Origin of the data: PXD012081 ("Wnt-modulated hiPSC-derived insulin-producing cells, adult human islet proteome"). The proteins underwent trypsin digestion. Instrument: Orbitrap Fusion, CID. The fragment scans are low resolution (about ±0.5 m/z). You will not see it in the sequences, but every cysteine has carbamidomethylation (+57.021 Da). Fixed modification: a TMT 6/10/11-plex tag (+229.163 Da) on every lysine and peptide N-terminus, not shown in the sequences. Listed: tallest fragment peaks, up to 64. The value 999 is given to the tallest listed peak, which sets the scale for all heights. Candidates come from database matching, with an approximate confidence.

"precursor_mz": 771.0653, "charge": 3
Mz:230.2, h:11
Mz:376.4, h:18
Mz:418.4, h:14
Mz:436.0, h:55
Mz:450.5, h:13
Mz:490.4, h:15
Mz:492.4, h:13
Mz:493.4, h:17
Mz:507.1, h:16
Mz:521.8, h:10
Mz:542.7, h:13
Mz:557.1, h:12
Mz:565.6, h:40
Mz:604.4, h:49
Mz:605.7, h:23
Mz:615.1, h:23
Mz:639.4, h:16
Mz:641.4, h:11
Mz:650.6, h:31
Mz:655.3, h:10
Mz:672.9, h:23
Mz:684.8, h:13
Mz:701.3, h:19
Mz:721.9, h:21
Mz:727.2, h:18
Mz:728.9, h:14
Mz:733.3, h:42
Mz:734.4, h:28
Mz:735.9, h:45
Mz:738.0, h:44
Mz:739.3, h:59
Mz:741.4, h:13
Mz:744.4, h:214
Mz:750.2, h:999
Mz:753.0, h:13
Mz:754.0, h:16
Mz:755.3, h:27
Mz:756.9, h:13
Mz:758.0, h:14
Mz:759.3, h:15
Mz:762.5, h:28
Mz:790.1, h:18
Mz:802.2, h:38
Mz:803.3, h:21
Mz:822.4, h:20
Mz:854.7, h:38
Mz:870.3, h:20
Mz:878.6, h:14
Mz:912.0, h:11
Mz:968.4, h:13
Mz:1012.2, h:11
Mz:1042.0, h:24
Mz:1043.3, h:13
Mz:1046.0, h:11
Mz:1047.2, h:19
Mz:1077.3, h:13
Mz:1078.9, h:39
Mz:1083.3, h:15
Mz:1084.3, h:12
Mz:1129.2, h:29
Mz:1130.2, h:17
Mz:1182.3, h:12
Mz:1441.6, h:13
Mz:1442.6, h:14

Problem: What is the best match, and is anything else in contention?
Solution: YVM(+15.99)YPIAVSGDHENNK
Conf.: 0.99
Not ruled out: none

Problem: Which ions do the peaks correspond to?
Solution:
604.4 y3
733.3 y4
565.6 y8(2+)
854.7 b13(2+)
802.2 b4
650.6 y10(2+)
1129.2 y8
755.3 y12(2+)
615.1 y9(2+)
605.7 y9-H2O(2+)
803.3 b4+i
870.3 y5
1130.2 y8+i